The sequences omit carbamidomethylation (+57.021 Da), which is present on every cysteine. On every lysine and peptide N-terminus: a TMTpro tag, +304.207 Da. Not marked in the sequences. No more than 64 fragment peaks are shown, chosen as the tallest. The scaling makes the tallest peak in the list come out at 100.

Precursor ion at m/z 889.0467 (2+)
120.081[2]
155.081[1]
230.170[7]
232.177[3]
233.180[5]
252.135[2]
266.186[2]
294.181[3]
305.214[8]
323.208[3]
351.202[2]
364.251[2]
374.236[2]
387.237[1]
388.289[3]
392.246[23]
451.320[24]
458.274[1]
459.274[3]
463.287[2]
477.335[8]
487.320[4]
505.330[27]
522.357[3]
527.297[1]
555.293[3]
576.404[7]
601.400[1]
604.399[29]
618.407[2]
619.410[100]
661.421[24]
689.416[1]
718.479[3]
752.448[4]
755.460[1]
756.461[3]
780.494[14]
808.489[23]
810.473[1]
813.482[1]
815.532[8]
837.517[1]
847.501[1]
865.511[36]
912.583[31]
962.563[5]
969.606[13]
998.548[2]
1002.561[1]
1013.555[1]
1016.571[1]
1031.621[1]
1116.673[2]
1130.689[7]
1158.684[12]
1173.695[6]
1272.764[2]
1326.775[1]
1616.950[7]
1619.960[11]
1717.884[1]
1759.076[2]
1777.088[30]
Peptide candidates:
1. SLVGFGPPVPAK	firm
Formula: C72[13C]14H139N15[15N]4O20
Mass error: -0.4 ppm
Bond coverage: 11 of 11
Observed mass: 1776.079 Da
Order not fixed by the main ion series: none
Marked peaks:
ion	m/z
Imm-F	120.081
internal GP	155.081
internal GPP	252.135
internal PPV	294.181
tag ion	305.214
internal GPPV	351.202
a1	364.251
b1	392.246
y1	451.320
a2	477.335
b2-H2O	487.320
b2	505.330
y2	522.357
a3	576.404
y3-H2O	601.400
b3	604.399
y3	619.410
b4	661.421
y4	718.479
a5	780.494
b5	808.489
y5	815.532
a6	837.517
b6-H2O	847.501
b6	865.511
y6	912.583
b7	962.563
y7	969.606
y8	1116.673
a9	1130.689
b9	1158.684
y9	1173.695
y10	1272.764
b11	1326.775
p	1777.088

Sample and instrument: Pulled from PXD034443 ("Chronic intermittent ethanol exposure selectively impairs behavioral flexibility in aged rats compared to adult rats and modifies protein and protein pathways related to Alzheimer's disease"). Species sampled: Rattus norvegicus. Experimental condition: material: hippocampus; time: aged (70 weeks old at start); tmt mix: ethanol gavage and water gavage rats; fraction: 20. Digested with trypsin. MS used: Q Exactive HF.